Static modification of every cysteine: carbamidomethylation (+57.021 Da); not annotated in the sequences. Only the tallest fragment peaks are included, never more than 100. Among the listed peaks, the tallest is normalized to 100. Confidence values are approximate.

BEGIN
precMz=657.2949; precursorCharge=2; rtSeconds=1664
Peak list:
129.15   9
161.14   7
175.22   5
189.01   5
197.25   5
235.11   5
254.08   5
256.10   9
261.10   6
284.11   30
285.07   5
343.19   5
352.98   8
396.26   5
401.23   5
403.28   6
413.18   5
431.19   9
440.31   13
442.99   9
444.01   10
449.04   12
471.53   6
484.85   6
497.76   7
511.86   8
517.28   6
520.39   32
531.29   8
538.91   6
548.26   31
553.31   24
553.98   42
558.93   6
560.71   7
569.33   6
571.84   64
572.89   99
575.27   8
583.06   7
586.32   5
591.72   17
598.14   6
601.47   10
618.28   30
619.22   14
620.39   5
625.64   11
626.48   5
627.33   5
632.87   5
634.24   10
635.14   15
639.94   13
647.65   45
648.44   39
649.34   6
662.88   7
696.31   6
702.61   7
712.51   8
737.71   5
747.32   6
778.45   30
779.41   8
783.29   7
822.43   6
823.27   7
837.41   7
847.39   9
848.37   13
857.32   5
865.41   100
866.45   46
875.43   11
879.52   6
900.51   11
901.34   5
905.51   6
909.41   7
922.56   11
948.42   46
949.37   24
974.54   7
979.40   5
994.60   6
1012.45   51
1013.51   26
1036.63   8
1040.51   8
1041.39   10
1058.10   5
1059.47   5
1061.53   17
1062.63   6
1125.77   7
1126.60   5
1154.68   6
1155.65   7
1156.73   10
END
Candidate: STIM(ox)SCTNRVE (almost certain, 99%)
Mods: oxidation on M4
Formula: C50H88N16O21S2
Theoretical neutral mass: 1312.5751 Da
Error: +0.1 ppm
Measured neutral mass: 1312.575 Da
Stretches of unproven order: S1-T2, R9-E11
Annotation:
  403.28 y3 +RVE
  517.28 y4 +N
  618.28 y5 +T
  778.45 y6 +C
  865.41 y7 +S
  1012.45 y8 +M(ox)
  189.01 b2 +ST
  449.04 b4 +IM(ox)
  696.31 b6 +SC
  847.39 y7-H2O
  848.37 y7-NH3
  284.11 b3-H2O
  431.19 b4-H2O
  161.14 a2
  619.22 y5 M+1
  866.45 y7 M+1
  1013.51 y8 M+1

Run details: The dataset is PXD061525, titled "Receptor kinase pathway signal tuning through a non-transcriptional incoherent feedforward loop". organism=Arabidopsis thaliana. Experimental condition: treatment: CLE45 peptide; material: roots; dose: 20 nM; time: 3 h treatment; extract: anti-GFP immunoprecipitate, gel lane 15-250 kDa. Proteins were proteolysed with trypsin. What were the spectra measured on? Orbitrap Fusion. Fragments were measured at unit resolution, so match them within 0.5 m/z.